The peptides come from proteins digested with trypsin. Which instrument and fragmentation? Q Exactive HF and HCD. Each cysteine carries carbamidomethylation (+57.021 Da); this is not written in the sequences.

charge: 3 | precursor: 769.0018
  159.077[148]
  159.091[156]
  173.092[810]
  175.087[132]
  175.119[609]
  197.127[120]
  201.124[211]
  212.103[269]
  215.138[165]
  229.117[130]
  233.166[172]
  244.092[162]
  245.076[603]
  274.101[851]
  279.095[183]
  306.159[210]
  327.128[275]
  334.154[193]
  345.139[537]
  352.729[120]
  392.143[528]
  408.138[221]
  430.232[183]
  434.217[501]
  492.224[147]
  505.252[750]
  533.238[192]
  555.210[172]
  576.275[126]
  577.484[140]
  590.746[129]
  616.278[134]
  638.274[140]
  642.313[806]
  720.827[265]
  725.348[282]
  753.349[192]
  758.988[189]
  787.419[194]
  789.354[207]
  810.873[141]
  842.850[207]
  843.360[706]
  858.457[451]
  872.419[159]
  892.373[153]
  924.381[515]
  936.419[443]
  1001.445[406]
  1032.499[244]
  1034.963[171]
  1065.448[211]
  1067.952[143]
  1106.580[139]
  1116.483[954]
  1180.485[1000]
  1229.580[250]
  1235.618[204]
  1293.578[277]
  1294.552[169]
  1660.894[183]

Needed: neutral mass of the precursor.
2303.984 Da [(m/z − 1.00728) × 3].

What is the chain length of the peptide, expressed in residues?
Number of residues: 19.

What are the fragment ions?
mz,ion
175.12,y1
434.22,y3
505.25,y4
642.31,y5
789.35,y6
936.42,y7
1065.45,y8
533.24,y8^2
1180.49,y9
590.75,y9^2
1293.58,y10
720.83,y11^2
842.85,y13^2
924.38,y14^2
173.09,b2
345.14,b4
725.35,y6-CH4SO
872.42,y7-CH4SO
1116.48,y9-CH4SO
638.27,y10-H2O^2
212.10,b3-H2O
327.13,b4-H2O
159.08,int TG
201.12,int DL-CO
229.12,int DL
245.08,int DE
274.10,int TGD
279.10,int YD
392.14,int DEF
408.14,int YDE
555.21,int YDEF

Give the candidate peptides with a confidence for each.
ATGDLYDEFIDEFM(+15.99)HACVR (firm)